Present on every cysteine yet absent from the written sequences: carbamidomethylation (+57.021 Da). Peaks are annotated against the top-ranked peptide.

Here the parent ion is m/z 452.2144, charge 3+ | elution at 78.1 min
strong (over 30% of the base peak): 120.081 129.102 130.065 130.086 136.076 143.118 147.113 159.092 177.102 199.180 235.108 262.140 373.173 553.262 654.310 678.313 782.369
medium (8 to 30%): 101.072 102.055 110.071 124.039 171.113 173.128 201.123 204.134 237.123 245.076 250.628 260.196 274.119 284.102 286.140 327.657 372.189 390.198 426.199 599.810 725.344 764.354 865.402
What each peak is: {"y1": 147.113, "y2": 262.140, "y3": 390.198, "y4": 553.262, "y5": 654.310, "y5++": 327.657, "y6": 725.344, "y7": 782.369, "b2": 171.113, "b3": 286.140, "y1-H2O": 129.102, "y1-NH3": 130.086, "y3-H2O": 372.189, "y3-NH3": 373.173, "y7-H2O": 764.354, "y8-H2O": 865.402, "a2": 143.118, "immonium Q": 101.072, "immonium Y": 136.076, "immonium W": 159.092}
Match: VADWTGATYQDK
Certainty: 99%
PTMs: none; Formula: C60H87N15O21; Calculated monoisotopic mass: 1353.6201 Da; Explained intensity: 57%; Bonds covered: 9 of 11

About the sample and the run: Species of origin: Homo sapiens. Sample conditions: material: colorectal tissue, microdissected cells (FFPE); clinical group: adenoma. For digestion, trypsin was used. These are HCD spectra.